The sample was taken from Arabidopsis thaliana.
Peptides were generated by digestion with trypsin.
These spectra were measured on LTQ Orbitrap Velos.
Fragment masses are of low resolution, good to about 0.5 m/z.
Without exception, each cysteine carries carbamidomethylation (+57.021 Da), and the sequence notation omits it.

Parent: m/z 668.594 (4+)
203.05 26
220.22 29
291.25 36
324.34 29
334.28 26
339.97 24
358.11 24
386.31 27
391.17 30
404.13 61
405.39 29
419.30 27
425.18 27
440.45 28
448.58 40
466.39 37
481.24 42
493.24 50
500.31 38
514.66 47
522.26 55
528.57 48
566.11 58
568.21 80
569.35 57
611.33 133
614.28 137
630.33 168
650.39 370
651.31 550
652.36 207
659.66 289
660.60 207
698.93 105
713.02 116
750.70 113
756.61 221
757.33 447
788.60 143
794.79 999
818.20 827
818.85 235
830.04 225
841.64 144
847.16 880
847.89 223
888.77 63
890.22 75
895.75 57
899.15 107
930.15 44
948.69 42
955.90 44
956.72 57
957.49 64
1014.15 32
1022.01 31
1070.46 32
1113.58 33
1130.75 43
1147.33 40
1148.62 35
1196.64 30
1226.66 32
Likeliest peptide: NKPGVYTKVCNYVSWIKQ(+0.98)TIASN
Confidence in the match: tentative
Not ruled out: NKPGVYTKVCN(+0.98)YVSWIKQTIASN - speculative; N(+0.98)KPGVYTKVCNYVSWIKQTIASN - speculative
Positional isomers that this scan does not fully resolve.
Source protein: Serine protease 1 (PRSS1, P00760)
Position in protein: 224-246
Taxon: Bos taurus
Neutral mass: 2670.347 Da
Peak labels (best match):
203.05 26 y2-NH3
220.22 29 y2
291.25 36 y3
324.34 29 n/a
334.28 26 n/a
339.97 24 n/a
358.11 24 n/a
386.31 27 n/a
391.17 30 n/a
404.13 61 y4
405.39 29 n/a
419.30 27 n/a
425.18 27 n/a
440.45 28 n/a
448.58 40 n/a
466.39 37 n/a
481.24 42 n/a
493.24 50 n/a
500.31 38 n/a
514.66 47 n/a
522.26 55 n/a
528.57 48 n/a
566.11 58 n/a
568.21 80 n/a
569.35 57 n/a
611.33 133 n/a
614.28 137 n/a
630.33 168 n/a
650.39 370 n/a
651.31 550 n/a
652.36 207 n/a
659.66 289 n/a
660.60 207 n/a
698.93 105 n/a
713.02 116 b12^2+
750.70 113 n/a
756.61 221 n/a
757.33 447 n/a
788.60 143 n/a
794.79 999 b20^3+
818.20 827 b21^3+
818.85 235 n/a
830.04 225 n/a
841.64 144 n/a
847.16 880 b22^3+
847.89 223 n/a
888.77 63 n/a
890.22 75 n/a
895.75 57 n/a
899.15 107 b15^2+
930.15 44 n/a
948.69 42 n/a
955.90 44 n/a
956.72 57 y16^2+
957.49 64 n/a
1014.15 32 n/a
1022.01 31 n/a
1070.46 32 n/a
1113.58 33 n/a
1130.75 43 n/a
1147.33 40 n/a
1148.62 35 y10
1196.64 30 n/a
1226.66 32 b21^2+